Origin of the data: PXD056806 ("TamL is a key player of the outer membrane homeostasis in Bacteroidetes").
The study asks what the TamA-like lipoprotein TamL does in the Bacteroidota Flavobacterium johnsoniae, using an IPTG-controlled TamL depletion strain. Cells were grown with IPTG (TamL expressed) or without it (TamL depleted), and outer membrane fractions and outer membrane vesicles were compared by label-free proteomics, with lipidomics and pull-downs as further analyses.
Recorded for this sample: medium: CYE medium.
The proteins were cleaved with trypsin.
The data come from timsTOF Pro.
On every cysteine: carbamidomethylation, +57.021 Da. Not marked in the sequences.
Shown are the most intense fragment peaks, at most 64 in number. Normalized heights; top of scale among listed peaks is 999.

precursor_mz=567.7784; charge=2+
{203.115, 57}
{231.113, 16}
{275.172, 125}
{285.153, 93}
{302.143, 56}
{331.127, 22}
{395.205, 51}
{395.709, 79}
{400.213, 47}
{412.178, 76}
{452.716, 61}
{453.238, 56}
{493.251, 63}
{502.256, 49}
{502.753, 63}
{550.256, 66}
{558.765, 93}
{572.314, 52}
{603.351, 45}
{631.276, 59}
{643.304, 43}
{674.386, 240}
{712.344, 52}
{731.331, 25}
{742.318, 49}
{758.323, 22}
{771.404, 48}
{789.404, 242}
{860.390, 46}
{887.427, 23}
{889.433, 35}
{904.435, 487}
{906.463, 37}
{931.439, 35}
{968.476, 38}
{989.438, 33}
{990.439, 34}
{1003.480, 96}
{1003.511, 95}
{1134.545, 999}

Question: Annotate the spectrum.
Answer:
y3 275.172
y6 603.351
y7 674.386
y8 789.404
y8++ 395.205
y9 904.435
y9++ 452.716
y10 1003.511
y10++ 502.256
b2 231.113
b7 731.331
b8 860.390
y8-H2O 771.404
y9-NH3 887.427
y10-H2O++ 493.251
prec-H2O++ 558.765
prec 1134.545

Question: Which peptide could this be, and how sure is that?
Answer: MVN(deam)DAKAEAGK - 0.99

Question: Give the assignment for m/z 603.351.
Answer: Ion: y6. m/z: 603.351. Corresponds to the last 6 residues (KAEAGK), charge 1+.